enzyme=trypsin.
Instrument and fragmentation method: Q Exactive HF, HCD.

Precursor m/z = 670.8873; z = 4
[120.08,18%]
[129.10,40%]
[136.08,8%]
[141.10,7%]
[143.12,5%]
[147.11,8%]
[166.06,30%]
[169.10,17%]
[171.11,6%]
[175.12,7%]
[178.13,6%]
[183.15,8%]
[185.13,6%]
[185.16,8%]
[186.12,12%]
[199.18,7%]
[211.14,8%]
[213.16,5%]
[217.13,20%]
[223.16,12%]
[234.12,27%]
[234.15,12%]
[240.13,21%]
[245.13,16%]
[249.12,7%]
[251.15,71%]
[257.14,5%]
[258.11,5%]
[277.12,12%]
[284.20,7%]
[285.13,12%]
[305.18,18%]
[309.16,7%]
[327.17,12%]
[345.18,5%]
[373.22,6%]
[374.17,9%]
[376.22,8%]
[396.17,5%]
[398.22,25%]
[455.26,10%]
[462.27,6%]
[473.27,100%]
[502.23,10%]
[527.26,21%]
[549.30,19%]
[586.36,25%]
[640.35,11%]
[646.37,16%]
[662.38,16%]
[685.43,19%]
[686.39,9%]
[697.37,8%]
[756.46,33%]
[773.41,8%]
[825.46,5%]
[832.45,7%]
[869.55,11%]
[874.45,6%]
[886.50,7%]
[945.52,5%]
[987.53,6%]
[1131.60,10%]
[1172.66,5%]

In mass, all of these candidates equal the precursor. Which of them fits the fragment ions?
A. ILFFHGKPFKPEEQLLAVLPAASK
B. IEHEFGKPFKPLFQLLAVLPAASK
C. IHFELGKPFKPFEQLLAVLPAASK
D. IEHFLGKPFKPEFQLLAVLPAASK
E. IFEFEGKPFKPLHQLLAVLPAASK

C. Number of matched b and y ions: 9 for A, 9 for B, 15 for C, 13 for D and 9 for E.

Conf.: very strong
Fragment ions: {"147.11": "y1", "234.15": "y2", "305.18": "y3", "376.22": "y4", "473.27": "y5", "586.36": "y6", "685.43": "y7", "756.46": "y8", "869.55": "y9", "251.15": "b2", "398.22": "b3", "527.26": "b4", "640.35": "b5", "697.37": "b6", "825.46": "b7", "129.10": "y1-H2O", "455.26": "y5-H2O", "223.16": "a2", "141.10": "internal PA-CO", "143.12": "internal LG-CO", "169.10": "internal PA", "171.11": "internal LG", "183.15": "internal LP-CO", "185.13": "internal LA", "185.16": "internal VL-CO", "186.12": "internal GK", "211.14": "internal LP", "213.16": "internal VL", "217.13": "internal PF-CO", "240.13": "internal PAA", "245.13": "internal PF", "249.12": "internal FE-CO", "257.14": "internal HF-CO", "258.11": "internal EQ", "277.12": "internal FE", "284.20": "internal LAV", "285.13": "internal HF", "327.17": "internal PAAS", "373.22": "internal KPF", "374.17": "internal PFE", "120.08": "immonium F"}